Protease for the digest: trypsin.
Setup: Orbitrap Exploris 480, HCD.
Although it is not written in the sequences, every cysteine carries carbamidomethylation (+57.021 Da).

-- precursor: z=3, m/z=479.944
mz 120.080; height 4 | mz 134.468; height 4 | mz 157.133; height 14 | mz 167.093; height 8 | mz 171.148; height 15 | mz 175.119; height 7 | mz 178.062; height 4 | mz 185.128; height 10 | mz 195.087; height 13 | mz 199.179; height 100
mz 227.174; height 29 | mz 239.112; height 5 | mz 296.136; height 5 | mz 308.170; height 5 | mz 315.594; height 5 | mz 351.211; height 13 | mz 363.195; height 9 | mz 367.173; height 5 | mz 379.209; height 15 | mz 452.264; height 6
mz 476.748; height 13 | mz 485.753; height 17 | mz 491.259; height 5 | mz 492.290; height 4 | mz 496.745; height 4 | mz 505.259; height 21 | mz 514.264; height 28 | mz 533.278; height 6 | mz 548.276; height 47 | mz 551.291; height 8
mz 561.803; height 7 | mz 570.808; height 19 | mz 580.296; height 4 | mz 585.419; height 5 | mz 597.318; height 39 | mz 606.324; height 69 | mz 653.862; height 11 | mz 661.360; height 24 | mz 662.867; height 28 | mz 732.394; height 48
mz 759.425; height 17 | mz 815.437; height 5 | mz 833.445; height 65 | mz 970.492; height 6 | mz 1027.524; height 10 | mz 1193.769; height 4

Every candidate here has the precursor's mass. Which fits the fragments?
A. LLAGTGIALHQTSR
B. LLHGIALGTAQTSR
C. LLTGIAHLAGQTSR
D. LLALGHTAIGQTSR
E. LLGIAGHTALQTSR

Answer: D
The matched b and y ions number 7 for A, 7 for B, 8 for C, 15 for D and 8 for E.

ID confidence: almost certain, 99%
Fragment ions:
175.119: y1
363.195: y3
491.259: y4
548.276: y5
661.360: y6
732.394: y7
833.445: y8
970.492: y9
485.753: y9++
1027.524: y10
514.264: y10++
570.808: y11++
606.324: y12++
662.867: y13++
227.174: b2
815.437: y8-H2O
476.748: y9-H2O++
505.259: y10-H2O++
561.803: y11-H2O++
597.318: y12-H2O++
653.862: y13-H2O++
199.179: a2
157.133: internal-LA-CO
167.093: internal-GH-CO
185.128: internal-LA
195.087: internal-GH
239.112: internal-HT
296.136: internal-GHT
308.170: internal-LGH
367.173: internal-GHTA
379.209: internal-ALGH